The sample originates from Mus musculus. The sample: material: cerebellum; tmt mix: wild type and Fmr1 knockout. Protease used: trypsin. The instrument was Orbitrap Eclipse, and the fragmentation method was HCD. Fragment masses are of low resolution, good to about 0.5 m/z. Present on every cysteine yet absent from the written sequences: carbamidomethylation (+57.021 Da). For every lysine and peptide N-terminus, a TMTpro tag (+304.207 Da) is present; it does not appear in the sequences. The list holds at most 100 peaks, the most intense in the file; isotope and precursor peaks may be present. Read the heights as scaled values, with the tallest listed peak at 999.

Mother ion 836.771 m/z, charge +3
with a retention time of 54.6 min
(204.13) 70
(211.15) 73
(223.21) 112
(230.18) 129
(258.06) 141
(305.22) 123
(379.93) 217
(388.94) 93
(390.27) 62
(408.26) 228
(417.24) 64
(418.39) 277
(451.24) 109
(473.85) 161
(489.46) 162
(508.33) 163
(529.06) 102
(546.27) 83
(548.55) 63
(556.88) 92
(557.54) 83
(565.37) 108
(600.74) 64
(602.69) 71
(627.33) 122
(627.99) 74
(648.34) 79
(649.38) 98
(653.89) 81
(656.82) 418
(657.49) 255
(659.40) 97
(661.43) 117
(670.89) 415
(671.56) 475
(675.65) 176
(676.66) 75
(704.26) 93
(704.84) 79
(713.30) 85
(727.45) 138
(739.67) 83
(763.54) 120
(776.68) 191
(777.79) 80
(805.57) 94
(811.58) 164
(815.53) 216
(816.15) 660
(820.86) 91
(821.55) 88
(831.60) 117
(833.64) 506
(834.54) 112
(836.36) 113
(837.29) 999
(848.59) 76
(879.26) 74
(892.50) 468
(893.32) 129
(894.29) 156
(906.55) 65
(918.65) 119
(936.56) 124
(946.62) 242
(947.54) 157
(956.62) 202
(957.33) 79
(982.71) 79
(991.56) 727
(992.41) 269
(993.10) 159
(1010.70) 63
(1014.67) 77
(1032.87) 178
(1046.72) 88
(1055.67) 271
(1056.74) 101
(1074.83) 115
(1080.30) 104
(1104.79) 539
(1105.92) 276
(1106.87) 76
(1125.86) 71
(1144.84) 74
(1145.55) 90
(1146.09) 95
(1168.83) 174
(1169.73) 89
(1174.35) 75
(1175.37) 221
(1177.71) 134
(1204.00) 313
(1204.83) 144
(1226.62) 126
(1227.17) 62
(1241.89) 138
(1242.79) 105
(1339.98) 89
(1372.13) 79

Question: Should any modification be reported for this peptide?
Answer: Yes, it has oxidation on M18.

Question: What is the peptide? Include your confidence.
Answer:
#1 LAWTGIQEHLVSTGFNQM[Oxidation]R (near certain)

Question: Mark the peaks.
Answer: y8+ 956.62, y9+ 1055.67, y10+ 1168.83, y17++ 1010.70, b1+ 418.39, b2+ 489.46, b3+ 675.65, b4+ 776.68, b5+ 833.64, b6+ 946.62, b7+ 1074.83, b8+ 1204.00, b9++ 670.89, b12++ 820.86, b3-H2O+ 657.49, b3+ isotope 676.66, b4+ isotope 777.79, b5+ isotope 834.54, b6+ isotope 947.54, y10+ isotope 1169.73, b8+ isotope 1204.83

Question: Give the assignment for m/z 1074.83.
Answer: The peak at m/z 1074.83 is b7+: the first 7 residues (LAWTGIQ), charge 1+.

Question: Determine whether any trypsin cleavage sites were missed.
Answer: None.

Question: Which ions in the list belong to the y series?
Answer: y8, y9, y10 and y17.

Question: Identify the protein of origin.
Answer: Coronin-7 (Coro7, Q9D2V7), residues 218 to 236.